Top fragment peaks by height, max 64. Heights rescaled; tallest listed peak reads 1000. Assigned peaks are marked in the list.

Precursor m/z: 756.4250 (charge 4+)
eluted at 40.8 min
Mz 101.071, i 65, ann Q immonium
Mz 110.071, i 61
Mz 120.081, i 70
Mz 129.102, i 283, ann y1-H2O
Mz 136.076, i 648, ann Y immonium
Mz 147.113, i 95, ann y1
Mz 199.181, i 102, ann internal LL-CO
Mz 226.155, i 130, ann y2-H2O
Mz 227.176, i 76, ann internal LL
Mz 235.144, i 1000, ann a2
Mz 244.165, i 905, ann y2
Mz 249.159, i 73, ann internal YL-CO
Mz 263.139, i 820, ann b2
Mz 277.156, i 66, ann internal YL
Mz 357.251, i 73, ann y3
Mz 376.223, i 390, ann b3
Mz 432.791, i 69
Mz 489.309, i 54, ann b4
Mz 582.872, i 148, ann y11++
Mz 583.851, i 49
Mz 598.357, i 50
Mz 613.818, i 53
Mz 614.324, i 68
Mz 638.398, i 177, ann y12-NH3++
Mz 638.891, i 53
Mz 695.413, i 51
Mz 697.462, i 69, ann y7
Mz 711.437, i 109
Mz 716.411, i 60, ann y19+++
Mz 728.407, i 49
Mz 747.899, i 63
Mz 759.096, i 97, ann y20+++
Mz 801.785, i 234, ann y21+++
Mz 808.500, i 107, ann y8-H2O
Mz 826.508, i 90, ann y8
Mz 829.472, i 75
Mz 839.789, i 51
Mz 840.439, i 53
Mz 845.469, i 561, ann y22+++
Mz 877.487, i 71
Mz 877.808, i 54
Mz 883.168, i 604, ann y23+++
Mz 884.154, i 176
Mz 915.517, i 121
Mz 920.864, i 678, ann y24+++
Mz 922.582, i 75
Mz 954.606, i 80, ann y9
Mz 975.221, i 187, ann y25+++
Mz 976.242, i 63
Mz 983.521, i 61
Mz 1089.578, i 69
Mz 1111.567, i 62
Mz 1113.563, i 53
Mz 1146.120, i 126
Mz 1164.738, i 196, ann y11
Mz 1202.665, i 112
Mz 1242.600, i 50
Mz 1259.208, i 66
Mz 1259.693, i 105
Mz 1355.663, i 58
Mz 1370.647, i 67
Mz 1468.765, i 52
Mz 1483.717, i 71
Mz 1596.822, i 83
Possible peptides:
1) VYLLMQQNRVNELEQPLKEGVALLPK (prob. 0.99)
PTMs: none | Formula: C136H228N36O39S | Monoisotopic mass: 3021.6685 Da | Precursor error: +0.8 ppm | Matched intensity: 76% | Bonds covered: 14 of 25 | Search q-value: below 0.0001

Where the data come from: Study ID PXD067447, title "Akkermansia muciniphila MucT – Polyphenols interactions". The sample derives from Akkermansia muciniphila ATCC BAA-835. Protease used: trypsin. Acquisition details: instrument Orbitrap Exploris 480, fragmentation HCD.